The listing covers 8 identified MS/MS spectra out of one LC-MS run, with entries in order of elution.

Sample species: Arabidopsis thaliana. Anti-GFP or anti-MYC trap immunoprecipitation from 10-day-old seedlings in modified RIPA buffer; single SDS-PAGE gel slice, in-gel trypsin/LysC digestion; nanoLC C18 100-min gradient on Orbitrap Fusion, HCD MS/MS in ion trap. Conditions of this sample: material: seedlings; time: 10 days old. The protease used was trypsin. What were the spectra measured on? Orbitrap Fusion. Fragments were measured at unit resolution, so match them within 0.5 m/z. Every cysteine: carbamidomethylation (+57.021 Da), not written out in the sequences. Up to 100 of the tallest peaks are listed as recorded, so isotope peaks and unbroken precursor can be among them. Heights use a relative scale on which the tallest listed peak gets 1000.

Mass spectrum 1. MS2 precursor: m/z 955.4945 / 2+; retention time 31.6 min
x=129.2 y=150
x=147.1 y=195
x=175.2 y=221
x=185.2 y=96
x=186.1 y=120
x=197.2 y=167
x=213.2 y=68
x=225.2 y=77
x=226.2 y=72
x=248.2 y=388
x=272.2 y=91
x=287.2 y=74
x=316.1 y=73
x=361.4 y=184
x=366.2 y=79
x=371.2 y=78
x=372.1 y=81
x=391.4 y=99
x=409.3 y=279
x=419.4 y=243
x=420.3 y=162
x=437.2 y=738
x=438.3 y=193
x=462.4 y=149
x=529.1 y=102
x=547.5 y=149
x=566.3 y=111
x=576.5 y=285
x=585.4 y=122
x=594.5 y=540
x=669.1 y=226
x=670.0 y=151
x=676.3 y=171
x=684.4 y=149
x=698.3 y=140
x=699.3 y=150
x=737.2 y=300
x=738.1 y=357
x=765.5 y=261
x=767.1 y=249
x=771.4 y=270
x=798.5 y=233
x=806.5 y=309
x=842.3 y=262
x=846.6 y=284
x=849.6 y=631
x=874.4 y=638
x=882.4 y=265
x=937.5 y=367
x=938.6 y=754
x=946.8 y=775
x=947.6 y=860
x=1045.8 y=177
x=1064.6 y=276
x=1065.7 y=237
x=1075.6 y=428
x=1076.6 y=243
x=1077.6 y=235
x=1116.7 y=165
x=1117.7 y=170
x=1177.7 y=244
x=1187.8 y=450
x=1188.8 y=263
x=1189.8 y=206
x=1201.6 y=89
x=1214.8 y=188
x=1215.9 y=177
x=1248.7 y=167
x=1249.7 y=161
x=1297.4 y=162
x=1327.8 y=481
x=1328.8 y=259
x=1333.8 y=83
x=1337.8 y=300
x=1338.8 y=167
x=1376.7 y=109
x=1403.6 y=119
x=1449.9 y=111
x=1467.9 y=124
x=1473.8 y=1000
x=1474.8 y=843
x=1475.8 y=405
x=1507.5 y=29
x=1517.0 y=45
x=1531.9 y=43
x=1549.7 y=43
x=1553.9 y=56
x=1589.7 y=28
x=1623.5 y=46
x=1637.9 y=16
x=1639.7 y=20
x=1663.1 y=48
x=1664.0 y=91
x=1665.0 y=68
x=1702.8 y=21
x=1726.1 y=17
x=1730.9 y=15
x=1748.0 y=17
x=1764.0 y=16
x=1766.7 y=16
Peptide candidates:
1) VLSHPQALAQCENTLTK | near certain
Chemical formula: C81H136N24O27S
Bond coverage: 11 of 16
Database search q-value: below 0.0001
Measured neutral mass: 1908.974 Da
Fragment annotation: 147.1 y1, 248.2 y2, 361.4 y3, 462.4 y4, 576.5 y5, 1064.6 y9, 1177.7 y10, 1248.7 y11, 1376.7 y12, 1473.8 y13, 849.6 y15^2, 213.2 b2, 437.2 b4, 846.6 b8, 1549.7 b14, 1764.0 b16, 129.2 y1-H2O, 419.4 b4-H2O, 1531.9 b14-H2O, 185.2 a2, 272.2 a3, 409.3 a4, 946.8 prec-H2O^2, 438.3 b4 13C, 1065.7 y9 13C, 1249.7 y11 13C, 1474.8 y13 13C

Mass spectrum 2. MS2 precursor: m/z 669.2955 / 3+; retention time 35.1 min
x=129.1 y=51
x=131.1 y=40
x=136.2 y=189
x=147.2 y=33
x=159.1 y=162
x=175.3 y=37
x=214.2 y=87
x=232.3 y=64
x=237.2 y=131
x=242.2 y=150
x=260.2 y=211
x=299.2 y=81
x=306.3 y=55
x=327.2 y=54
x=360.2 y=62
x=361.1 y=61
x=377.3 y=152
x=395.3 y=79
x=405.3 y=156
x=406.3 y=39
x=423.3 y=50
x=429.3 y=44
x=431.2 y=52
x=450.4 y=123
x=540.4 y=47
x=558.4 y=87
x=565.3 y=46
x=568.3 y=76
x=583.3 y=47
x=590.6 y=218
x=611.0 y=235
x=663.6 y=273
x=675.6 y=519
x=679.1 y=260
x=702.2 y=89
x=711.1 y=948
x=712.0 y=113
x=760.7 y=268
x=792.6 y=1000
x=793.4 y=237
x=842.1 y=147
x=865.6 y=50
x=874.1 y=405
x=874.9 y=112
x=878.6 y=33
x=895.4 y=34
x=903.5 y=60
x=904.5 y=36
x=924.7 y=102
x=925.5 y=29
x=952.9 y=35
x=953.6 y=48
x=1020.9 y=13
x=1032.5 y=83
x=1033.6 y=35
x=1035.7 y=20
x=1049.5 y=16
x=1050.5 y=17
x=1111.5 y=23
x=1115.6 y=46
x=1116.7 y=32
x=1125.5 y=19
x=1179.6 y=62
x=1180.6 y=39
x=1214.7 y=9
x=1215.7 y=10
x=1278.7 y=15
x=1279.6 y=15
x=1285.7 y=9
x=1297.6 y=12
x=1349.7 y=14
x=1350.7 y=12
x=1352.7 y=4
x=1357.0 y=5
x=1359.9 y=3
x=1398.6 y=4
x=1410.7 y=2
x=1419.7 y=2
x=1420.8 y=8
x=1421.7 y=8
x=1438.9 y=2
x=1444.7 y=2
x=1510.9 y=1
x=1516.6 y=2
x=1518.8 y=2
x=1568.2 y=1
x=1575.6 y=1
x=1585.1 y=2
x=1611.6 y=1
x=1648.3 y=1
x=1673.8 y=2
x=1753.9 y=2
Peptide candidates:
1) TGTYYAAVM(+15.99)ENHSDFAGR | near certain
Chemical formula: C86H124N24O30S
Bond coverage: 13 of 17
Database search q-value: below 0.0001
Measured neutral mass: 2004.865 Da
Fragment annotation: 175.3 y1, 450.4 y4, 565.3 y5, 903.5 y8, 1032.5 y9, 1179.6 y10, 590.6 y10^2, 1278.7 y11, 1349.7 y12, 675.6 y12^2, 711.1 y13^2, 792.6 y14^2, 874.1 y15^2, 583.3 y15^3, 924.7 y16^2, 952.9 y17^2, 159.1 b2, 260.2 b3, 423.3 b4, 214.2 y2-H2O, 242.2 b3-H2O, 568.3 b5-H2O, 131.1 a2, 558.4 a5, 702.2 y13-H2O^2 or y13-NH3^2, 663.6 prec-H2O^3, 136.2 immonium Y, 904.5 y8 13C, 1033.6 y9 13C, 1180.6 y10 13C, 1350.7 y12 13C

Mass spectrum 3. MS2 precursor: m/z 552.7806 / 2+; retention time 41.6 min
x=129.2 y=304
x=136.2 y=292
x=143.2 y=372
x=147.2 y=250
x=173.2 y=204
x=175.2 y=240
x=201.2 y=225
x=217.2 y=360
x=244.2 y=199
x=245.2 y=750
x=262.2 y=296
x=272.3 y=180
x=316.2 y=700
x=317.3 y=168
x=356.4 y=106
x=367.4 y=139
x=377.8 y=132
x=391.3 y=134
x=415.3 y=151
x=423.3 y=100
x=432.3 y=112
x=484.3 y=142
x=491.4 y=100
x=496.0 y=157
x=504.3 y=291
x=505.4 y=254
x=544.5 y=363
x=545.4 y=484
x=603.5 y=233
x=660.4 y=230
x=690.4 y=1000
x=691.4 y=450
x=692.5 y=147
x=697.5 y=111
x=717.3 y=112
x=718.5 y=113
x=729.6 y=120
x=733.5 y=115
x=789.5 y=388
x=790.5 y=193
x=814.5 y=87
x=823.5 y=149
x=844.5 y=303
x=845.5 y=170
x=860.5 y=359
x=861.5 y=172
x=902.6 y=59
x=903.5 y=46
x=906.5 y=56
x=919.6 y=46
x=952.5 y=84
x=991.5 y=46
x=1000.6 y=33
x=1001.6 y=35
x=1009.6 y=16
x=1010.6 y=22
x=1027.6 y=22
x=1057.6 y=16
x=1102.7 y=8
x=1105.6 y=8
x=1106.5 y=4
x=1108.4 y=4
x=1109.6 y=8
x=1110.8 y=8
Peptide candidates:
1) DEAVSVLESR | near certain
Chemical formula: C45H77N13O19
Bond coverage: 8 of 9
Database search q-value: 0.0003
Measured neutral mass: 1103.547 Da
Fragment annotation: 175.2 y1, 262.2 y2, 391.3 y3, 504.3 y4, 603.5 y5, 690.4 y6, 789.5 y7, 860.5 y8, 245.2 b2, 316.2 b3, 415.3 b4, 244.2 y2-H2O, 484.3 b5-H2O, 217.2 a2, 902.6 a9, 691.4 y6 13C, 790.5 y7 13C, 861.5 y8 13C

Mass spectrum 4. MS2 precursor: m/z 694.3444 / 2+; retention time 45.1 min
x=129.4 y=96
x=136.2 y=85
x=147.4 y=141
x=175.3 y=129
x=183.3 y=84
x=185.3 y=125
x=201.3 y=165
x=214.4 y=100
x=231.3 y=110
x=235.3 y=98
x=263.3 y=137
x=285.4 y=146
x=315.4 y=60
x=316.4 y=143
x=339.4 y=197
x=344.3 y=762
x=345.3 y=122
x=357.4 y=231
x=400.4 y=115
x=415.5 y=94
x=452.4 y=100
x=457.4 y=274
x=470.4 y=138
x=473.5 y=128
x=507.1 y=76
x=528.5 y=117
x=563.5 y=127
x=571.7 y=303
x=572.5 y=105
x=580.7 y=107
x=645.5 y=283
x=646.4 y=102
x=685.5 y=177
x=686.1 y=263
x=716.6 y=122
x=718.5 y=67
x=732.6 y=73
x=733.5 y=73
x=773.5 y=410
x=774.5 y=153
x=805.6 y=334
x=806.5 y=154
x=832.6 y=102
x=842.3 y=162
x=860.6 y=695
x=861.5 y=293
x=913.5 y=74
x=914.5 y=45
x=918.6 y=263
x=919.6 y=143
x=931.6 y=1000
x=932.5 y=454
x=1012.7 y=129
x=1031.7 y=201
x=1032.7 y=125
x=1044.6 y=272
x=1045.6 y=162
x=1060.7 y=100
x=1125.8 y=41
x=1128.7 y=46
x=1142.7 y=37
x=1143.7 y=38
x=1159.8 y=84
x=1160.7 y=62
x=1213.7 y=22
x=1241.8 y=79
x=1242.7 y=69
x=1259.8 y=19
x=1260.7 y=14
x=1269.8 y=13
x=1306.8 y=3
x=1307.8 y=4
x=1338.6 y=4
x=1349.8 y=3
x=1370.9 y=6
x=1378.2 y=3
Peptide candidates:
1) DDIIASGAGDNAIR | near certain
Chemical formula: C56H94N18O23
Bond coverage: 9 of 13
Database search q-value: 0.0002
Taxon: Arabidopsis thaliana
Measured neutral mass: 1386.674 Da
Fragment annotation: 175.3 y1, 473.5 y4, 645.5 y6, 716.6 y7, 773.5 y8, 860.6 y9, 931.6 y10, 1044.6 y11, 231.3 b2, 344.3 b3, 457.4 b4, 528.5 b5, 1213.7 b13, 913.5 y10-H2O, 316.4 a3, 685.5 prec-H2O^2, 646.4 y6 13C, 774.5 y8 13C, 861.5 y9 13C, 932.5 y10 13C, 1045.6 y11 13C

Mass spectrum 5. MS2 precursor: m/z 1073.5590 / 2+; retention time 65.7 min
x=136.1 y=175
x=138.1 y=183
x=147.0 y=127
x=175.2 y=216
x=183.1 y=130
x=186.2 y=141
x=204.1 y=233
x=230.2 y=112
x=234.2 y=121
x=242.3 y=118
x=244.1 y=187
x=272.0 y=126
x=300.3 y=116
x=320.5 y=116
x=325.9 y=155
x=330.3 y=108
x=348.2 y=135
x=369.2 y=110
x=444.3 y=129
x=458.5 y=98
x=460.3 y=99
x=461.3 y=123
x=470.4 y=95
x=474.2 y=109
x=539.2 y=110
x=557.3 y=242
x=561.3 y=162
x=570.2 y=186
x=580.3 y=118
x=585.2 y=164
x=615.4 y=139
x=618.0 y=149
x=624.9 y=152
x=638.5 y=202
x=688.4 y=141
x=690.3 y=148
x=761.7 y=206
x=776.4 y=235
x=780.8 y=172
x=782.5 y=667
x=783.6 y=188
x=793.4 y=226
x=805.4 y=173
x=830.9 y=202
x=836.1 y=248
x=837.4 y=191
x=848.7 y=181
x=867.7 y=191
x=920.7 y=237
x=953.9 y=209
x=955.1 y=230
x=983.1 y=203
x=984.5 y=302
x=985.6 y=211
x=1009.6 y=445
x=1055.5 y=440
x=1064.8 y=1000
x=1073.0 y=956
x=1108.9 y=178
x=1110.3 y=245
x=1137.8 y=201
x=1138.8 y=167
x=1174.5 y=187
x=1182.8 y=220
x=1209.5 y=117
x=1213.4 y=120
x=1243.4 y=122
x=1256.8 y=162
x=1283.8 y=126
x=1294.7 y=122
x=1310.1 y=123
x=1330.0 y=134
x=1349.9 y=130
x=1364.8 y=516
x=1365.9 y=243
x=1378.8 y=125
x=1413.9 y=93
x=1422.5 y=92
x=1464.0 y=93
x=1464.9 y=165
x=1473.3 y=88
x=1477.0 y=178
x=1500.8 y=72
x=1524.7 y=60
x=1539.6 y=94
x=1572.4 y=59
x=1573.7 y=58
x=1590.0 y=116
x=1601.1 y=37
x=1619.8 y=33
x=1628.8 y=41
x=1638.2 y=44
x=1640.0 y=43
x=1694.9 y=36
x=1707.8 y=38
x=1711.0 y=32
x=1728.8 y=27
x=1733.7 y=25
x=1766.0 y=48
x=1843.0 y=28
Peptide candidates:
1) HGCTNIVNLELLPQPPSTR | near certain
Chemical formula: C92H152N28O29S
Bond coverage: 6 of 18
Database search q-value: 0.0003
Measured neutral mass: 2145.103 Da
Fragment annotation: 175.2 y1, 460.3 y4, 557.3 y5, 1137.8 y10, 1364.8 y12, 1464.0 y13, 1009.6 b9, 1590.0 b14, 1766.0 b16-H2O, 1843.0 a17, 782.5 y7 or b7, 1064.8 prec-H2O^2, 1138.8 y10 13C, 1365.9 y12 13C

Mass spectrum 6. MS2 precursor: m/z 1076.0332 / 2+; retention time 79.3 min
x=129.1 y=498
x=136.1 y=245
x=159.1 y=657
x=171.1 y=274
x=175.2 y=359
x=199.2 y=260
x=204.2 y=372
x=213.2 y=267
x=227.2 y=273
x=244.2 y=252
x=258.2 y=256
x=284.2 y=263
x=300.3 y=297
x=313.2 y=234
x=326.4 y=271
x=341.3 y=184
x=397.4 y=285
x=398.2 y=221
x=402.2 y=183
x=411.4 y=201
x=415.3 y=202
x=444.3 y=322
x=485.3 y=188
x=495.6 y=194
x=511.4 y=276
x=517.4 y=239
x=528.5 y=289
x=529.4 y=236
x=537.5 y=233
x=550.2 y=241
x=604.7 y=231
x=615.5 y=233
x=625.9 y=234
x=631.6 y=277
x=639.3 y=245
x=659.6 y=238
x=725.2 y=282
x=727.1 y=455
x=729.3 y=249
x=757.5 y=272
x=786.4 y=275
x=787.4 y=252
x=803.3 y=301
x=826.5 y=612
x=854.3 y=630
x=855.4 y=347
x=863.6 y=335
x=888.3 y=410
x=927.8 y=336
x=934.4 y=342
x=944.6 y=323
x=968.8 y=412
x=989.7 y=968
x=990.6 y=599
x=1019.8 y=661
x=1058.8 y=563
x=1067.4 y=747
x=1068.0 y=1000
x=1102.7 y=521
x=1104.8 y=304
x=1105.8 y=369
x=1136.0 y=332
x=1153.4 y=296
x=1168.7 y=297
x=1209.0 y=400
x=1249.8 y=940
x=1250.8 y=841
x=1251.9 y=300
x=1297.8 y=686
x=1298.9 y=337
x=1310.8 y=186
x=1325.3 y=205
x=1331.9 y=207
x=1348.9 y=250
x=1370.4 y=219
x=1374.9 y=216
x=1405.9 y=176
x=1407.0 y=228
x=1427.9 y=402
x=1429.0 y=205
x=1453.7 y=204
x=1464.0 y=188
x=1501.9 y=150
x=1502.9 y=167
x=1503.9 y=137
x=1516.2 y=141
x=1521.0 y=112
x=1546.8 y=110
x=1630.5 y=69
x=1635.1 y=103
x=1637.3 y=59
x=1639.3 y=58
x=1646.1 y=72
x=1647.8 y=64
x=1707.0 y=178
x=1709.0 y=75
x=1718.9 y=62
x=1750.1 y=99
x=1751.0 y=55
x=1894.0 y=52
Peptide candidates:
1) SGAWDDNGVFIYTTLNHIK | near certain
Chemical formula: C98H143N25O30
Bond coverage: 11 of 18
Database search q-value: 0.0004
Measured neutral mass: 2150.052 Da
Fragment annotation: 397.4 y3, 511.4 y4, 826.5 y7, 989.7 y8, 1102.7 y9, 1249.8 y10, 1348.9 y11, 1405.9 y12, 1635.1 y14, 1750.1 y15, 968.8 y16^2, 402.2 b4, 517.4 b5, 803.3 b8, 129.1 y1-H2O, 1331.9 y11-NH3, 1501.9 y13-H2O, 1502.9 y13-NH3, 729.3 b7-NH3, 786.4 b8-NH3, 1067.4 prec-H2O^2, 136.1 immonium Y, 159.1 immonium W, 990.6 y8 13C, 1250.8 y10 13C, 1503.9 y13-NH3 13C, 1751.0 y15 13C

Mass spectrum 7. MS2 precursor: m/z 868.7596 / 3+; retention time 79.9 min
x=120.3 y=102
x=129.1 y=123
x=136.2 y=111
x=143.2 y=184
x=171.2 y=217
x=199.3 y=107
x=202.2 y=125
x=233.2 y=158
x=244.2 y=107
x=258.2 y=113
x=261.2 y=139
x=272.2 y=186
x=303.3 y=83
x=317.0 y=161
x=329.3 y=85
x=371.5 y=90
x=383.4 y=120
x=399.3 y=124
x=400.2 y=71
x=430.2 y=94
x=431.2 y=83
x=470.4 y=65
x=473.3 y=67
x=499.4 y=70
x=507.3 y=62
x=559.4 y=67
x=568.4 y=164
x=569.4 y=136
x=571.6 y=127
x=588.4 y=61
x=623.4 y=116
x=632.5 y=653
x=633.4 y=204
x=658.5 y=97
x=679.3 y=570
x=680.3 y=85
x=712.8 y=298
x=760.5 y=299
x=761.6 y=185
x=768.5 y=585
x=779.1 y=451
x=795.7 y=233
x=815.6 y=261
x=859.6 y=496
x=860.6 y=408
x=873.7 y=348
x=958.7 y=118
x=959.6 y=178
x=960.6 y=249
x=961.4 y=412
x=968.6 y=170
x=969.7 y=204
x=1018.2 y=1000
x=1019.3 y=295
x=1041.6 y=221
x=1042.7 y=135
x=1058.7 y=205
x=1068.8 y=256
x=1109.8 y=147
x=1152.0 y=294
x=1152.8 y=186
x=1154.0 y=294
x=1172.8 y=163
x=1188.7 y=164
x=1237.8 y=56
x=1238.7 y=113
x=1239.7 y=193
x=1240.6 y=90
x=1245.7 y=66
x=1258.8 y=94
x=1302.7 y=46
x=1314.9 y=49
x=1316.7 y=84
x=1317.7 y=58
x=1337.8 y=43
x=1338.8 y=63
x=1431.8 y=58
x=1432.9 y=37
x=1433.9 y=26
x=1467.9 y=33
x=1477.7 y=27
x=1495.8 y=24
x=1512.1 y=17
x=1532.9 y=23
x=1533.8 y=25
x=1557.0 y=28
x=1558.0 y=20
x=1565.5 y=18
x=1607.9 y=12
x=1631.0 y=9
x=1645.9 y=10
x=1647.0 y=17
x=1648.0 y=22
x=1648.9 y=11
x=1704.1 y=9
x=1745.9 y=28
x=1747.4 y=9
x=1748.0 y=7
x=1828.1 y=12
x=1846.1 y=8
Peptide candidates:
1) AQEMFAHLLFGADTNVVQPM(+15.99)NVR | near certain
Chemical formula: C114H178N32O34S2
Bond coverage: 11 of 22
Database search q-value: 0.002
Measured neutral mass: 2603.257 Da
Fragment annotation: 632.5 y5, 317.0 y5^2, 760.5 y6, 859.6 y7, 958.7 y8, 329.3 b3, 1041.6 b9, 1188.7 b10, 1245.7 b11, 623.4 b11^2, 1316.7 b12, 1431.8 b13, 1532.9 b14, 1647.0 b15, 1745.9 b16, 873.7 b16^2, 120.3 immonium F, 633.4 y5 13C, 761.6 y6 13C, 1042.7 b9 13C, 1317.7 b12 13C, 1432.9 b13 13C, 1533.8 b14 13C, 1648.0 b15 13C

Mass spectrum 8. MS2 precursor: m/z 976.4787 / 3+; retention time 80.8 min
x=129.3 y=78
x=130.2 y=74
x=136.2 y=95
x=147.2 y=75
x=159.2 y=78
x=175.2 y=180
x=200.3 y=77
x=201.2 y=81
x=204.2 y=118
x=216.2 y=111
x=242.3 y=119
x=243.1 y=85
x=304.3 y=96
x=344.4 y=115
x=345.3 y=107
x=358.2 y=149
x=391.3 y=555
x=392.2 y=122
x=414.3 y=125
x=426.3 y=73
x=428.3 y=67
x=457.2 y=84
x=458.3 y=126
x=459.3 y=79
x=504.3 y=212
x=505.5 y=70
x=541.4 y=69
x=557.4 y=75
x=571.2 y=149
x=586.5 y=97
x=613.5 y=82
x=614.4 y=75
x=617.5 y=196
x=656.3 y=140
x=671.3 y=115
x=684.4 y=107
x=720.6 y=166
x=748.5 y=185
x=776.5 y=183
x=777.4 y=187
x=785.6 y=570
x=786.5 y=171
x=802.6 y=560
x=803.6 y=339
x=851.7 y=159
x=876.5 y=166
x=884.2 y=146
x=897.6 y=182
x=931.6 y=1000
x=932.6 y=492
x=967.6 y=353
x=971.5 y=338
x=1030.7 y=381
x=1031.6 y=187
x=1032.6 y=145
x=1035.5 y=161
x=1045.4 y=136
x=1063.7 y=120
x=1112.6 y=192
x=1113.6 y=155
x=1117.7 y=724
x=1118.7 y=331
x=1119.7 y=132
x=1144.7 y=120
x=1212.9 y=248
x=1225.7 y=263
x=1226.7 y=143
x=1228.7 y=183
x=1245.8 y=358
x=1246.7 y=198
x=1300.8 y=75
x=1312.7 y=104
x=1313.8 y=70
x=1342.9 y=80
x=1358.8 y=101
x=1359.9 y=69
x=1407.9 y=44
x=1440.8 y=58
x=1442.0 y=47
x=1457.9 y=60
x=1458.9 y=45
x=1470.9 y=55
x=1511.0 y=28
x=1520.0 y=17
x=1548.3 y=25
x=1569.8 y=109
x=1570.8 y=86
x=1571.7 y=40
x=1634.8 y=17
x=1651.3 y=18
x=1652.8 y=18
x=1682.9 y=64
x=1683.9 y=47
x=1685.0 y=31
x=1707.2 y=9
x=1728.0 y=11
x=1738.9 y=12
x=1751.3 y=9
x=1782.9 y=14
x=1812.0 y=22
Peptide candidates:
1) IDEVNSSHTELSQELQSVEGQLISER | near certain
Chemical formula: C121H199N35O49
Bond coverage: 18 of 25
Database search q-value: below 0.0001
Measured neutral mass: 2926.414 Da
Fragment annotation: 175.2 y1, 304.3 y2, 391.3 y3, 504.3 y4, 617.5 y5, 802.6 y7, 931.6 y8, 1030.7 y9, 1117.7 y10, 1245.8 y11, 1358.8 y12, 1407.9 y25^2, 358.2 b3, 457.2 b4, 1112.6 b10, 1225.7 b11, 613.5 b11^2, 1312.7 b12, 1440.8 b13, 1569.8 b14, 785.6 b14^2, 1682.9 b15, 1063.7 b19^2, 1212.9 b22^2, 1228.7 y11-NH3, 1470.9 y13-NH3, 776.5 b14-H2O^2, 201.2 a2, 392.2 y3 13C, 505.5 y4 13C, 803.6 y7 13C, 932.6 y8 13C, 1031.6 y9 13C, 1113.6 b10 13C, 1118.7 y10 13C, 1226.7 b11 13C, 1246.7 y11 13C, 1313.8 b12 13C, 1359.9 y12 13C, 1570.8 b14 13C, 1683.9 b15 13C